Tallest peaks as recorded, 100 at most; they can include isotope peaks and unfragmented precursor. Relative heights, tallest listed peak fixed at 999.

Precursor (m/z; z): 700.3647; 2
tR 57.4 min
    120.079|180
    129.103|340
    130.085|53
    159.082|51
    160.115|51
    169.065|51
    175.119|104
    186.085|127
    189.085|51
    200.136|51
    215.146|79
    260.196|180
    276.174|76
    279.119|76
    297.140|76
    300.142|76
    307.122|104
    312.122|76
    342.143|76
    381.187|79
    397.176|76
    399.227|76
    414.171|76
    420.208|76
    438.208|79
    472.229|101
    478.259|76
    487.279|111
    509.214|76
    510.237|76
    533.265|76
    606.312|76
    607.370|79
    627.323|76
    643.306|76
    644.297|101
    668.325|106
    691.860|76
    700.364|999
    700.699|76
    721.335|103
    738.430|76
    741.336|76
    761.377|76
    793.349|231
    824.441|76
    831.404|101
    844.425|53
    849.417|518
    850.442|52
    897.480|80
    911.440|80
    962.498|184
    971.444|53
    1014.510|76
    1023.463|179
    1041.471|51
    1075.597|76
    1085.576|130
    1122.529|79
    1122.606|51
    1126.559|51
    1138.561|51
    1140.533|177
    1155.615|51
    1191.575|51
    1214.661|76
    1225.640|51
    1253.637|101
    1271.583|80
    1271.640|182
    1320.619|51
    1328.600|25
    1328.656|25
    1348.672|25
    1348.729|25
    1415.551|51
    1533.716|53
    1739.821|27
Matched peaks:
m/z 260.196: y_2 +IK
m/z 607.370: y_5 +FTV
m/z 738.430: y_6 +M
m/z 1085.576: y_9 +AFE
m/z 1271.640: y_11 +GE
m/z 533.265: b_5
m/z 793.349: b_7 +EM
m/z 397.176: b_7(2+)
m/z 1041.471: b_9 +FT
m/z 1140.533: b_10 +V
m/z 1253.637: b_11 +I
m/z 627.323: b_11(2+)
m/z 129.103: y_1-H2O
m/z 130.085: y_1-NH3
m/z 850.442: y_7-NH3
m/z 644.297: b_6-H2O
m/z 1023.463: b_9-H2O
m/z 1122.529: b_10-H2O
m/z 691.860: p-NH3(2+)
m/z 700.364: p(2+)
m/z 120.079: immonium F
Top hit: KGEAFEMFTVIK
Estimated probability: 0.99
Precursor error: -4.9 ppm
Explained intensity: 43%
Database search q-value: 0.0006
Species: Cyprinus carpio
Observed mass: 1398.715 Da

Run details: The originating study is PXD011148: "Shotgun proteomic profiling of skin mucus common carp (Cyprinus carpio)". Taxon: Cyprinus carpio. Sample details: material: skin mucus; treatment: Ichthyophthirius multifiliis exposure by cohabitation; time: 1 day post-exposure; group: exposed 1 day. Digestion: trypsin. Measurements were performed with TripleTOF 5600 as the instrument.